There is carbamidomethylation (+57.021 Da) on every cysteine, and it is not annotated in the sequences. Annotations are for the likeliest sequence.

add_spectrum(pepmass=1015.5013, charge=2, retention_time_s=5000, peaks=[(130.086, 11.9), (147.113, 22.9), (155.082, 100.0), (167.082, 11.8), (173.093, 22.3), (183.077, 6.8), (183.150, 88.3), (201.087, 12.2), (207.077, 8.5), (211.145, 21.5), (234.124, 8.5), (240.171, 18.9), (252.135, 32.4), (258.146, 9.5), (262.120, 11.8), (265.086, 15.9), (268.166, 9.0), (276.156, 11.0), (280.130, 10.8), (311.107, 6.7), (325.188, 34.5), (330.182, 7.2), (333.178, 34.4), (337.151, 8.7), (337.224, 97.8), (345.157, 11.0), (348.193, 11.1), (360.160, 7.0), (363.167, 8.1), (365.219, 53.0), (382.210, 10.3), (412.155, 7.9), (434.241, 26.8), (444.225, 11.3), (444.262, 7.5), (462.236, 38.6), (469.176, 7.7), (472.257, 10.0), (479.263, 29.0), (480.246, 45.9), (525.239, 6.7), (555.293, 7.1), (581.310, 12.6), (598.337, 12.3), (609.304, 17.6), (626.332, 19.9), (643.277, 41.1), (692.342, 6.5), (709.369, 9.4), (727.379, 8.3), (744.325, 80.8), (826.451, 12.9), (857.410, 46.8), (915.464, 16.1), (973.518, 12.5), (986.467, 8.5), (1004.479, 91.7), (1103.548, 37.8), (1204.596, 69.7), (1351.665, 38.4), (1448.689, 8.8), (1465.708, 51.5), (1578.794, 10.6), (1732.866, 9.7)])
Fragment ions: 1204.60: y10, 1465.71: y12, 480.25: y4, 462.24: y4-H2O, 1351.67: y11, 1103.55: y9, 333.18: y3, 252.14: int(PGP), 147.11: y1, 173.09: a2, 915.46: y16²⁺, 201.09: b2, 130.09: y1-NH3, 276.16: y2, 280.13: b3-H2O, 1578.79: y13, 1732.87: y15, 258.15: y2-H2O, 1448.69: y12-NH3, 337.15: b4-H2O, 183.08: b2-H2O
Top candidate: EAPGPINFTMFLTMFGEK 0.90
Molecular formula: C94H140N20O26S2; Monoisotopic mass: 2028.9689 Da; Mass error: +9.4 ppm; Explained intensity: 33%; Cleavages seen: 11 of 17; Precursor neutral mass: 2028.988 Da

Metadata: In terms of species, the sample is from Homo sapiens. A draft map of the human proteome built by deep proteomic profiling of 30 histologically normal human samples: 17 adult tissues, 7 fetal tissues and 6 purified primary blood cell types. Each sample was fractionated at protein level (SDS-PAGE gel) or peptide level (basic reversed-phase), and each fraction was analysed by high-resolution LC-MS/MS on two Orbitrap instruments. Sample details: clinical group: histologically normal; time: fetal; material: heart; extract: SDS-PAGE gel protein fractionation; method: gel fractionation, LTQ Orbitrap Velos; fraction: 22. Fragmentation | HCD.